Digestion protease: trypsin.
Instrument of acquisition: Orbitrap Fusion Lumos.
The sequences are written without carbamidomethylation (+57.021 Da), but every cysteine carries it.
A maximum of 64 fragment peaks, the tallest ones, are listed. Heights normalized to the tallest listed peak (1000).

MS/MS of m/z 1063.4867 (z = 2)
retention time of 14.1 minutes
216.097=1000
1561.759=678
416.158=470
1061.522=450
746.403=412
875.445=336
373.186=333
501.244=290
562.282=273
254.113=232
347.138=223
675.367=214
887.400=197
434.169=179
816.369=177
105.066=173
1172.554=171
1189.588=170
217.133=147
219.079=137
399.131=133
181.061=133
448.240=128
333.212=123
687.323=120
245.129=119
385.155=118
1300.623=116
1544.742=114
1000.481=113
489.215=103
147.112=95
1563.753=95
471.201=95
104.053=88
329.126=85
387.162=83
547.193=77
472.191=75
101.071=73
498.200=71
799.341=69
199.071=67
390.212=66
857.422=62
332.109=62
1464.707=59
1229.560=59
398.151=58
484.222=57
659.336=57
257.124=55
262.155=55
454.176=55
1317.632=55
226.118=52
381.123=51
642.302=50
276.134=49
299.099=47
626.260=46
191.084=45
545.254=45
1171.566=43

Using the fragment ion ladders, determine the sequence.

Precursor neutral mass is 2124.959 Da (m/z 1063.4867, charge state 2+).

The y-ion series, read from the C-terminus, with a start of 19.018 (water plus a proton):
y1 147.112: +128.094 = K
y3 333.212: +186.100 = possibly S + V
y4 448.240: +115.028 = D
y5 562.282: +114.042 = N
y6 675.367: +113.085 = L/I
y7 746.403: +71.036 = A
y8 875.445: +129.042 = E
y9 1061.522: +186.077 = W
y10 1189.588: +128.066 = Q
y11 1317.632: +128.044 = Q
y12 1464.707: +147.075 = F
y13 1561.759: +97.052 = P
Gap from the last y ion to MH+: 564.21 = a gap, not read here

b series from the N-terminal end, starting value H+ (1.007):
b2 216.097: +215.090 = possibly N + T, or Q + S
b3 347.138: +131.041 = M
b4 434.169: +87.031 = S

Given the precursor mass, the b ion at 434.169 and the y ion at 1561.759 break bonds that are 131.05 apart: M

Putting the steps together: <215.090>MSMPFQQWEALND<186.100>K. This is not a full sequence. L is written for L/I.

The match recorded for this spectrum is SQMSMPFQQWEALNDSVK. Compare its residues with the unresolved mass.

215.090 Da is SQ, whose residues add up to 215.091.
186.100 Da is SV, whose residues add up to 186.100.
Peptide mass: 2124.961 Da (calculated).

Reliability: firm, 99%
Ion assignments:
immonium Q: 101.071
immonium M: 104.053
y1: 147.112
int(MS-CO): 191.084
b2-NH3: 199.071
b2: 216.097
int(PF-CO): 217.133
int(MS): 219.079
int(PF): 245.129
int(QQ): 257.124
int(FQ): 276.134
b3-H2O: 329.126
y3: 333.212
b3: 347.138
int(PFQ): 373.186
int(WEA): 387.162
b4-H2O: 416.158
b4: 434.169
y4: 448.240
int(PFQQ): 501.244
y5-NH3: 545.254
y5: 562.282
y6: 675.367
int(PFQQW): 687.323
y7: 746.403
int(PFQQWE): 816.369
y8: 875.445
y9: 1061.522
y10-H2O: 1171.566
y10-NH3: 1172.554
y10: 1189.588
y11-NH3: 1300.623
y11: 1317.632
y12: 1464.707
y13-NH3: 1544.742
y13: 1561.759